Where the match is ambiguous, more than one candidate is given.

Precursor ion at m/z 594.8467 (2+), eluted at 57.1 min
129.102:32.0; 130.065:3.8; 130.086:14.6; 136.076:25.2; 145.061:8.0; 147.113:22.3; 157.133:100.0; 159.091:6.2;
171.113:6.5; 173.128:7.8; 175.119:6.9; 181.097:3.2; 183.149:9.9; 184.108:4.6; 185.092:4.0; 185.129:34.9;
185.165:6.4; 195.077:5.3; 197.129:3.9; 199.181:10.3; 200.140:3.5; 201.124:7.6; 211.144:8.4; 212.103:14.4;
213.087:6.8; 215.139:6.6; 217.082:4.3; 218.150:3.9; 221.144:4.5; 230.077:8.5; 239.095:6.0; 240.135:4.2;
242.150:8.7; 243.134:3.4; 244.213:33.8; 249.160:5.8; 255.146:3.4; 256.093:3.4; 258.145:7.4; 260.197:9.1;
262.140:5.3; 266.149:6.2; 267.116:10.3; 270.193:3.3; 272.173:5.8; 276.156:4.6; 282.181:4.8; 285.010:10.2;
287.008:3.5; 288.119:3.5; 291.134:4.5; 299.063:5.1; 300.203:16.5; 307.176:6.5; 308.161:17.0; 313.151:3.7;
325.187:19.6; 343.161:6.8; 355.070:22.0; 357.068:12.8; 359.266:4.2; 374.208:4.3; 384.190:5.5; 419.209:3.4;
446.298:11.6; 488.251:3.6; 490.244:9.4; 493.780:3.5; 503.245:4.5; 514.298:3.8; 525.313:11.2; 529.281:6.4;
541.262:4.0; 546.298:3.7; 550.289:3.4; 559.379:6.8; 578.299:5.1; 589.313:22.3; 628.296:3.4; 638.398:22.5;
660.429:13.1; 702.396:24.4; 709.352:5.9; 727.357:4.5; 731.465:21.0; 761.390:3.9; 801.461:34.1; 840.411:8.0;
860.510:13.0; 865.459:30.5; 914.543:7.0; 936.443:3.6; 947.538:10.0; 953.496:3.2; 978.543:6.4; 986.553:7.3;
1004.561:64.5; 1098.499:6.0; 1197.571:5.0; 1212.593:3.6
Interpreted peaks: 147.113 y(1) +K, 260.197 y(2) +I, 359.266 y(3) +V, 446.298 y(4) +S, 559.379 y(5) +L, 660.429 y(6) +T, 731.465 y(7) +A, 860.510 y(8) +E, 947.538 y(9) +S, 1004.561 y(10) +G, 185.129 b(2) +AL, 242.150 b(3) +G, 129.102 y(1)-H2O, 130.086 y(1)-NH3, 986.553 y(10)-H2O, 493.780 y(10)-H2O²⁺, 157.133 a(2), 240.135 int LGS-H2O, 258.145 int LGS, 288.119 int SEA
Peptide call: ALGSEATLSVIK (prob. 99%)
Mods: none | Chemical formula: C52H93N13O18 | Calculated mass: 1187.6762 Da | Error: +2.3 ppm | Bond coverage: 10 of 11 | From protein: Uncharacterized protein (EHI_085060, C4M1L6) | Protein positions: 595-606 | Order not fixed by the main ion series: A1-L2
Likely co-fragmented peptide: NPLYIVAM(ox)PR, 2+, precursor 595.32. Ions: 175.119 y(1), 212.103 b(2), 272.173 y(2), 325.187 b(3), 419.209 y(3), 488.251 b(4), 490.244 y(4), 589.313 y(5), 702.396 y(6), 865.459 y(7), 978.543 y(8)

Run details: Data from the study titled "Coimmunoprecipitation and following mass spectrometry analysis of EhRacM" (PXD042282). This sample is of Entamoeba histolytica HM-1:IMSS origin. DSP crosslinking, anti-HA agarose immunoprecipitation, HA-peptide elution; SP3 cleanup, reduction/alkylation, on-bead trypsin digestion; nanoLC C18 reverse-phase, Orbitrap Fusion Lumos DDA with HCD; Mascot/Scaffold search. Experimental condition: strain: HM-1:IMSS; material: trophozoites; genotype: HA-EhRacM overexpression; treatment: DSP crosslinking; medium: BIS medium; extract: anti-HA co-immunoprecipitation eluate. Digestion was done with trypsin. For these measurements the instrument was Orbitrap Fusion Lumos.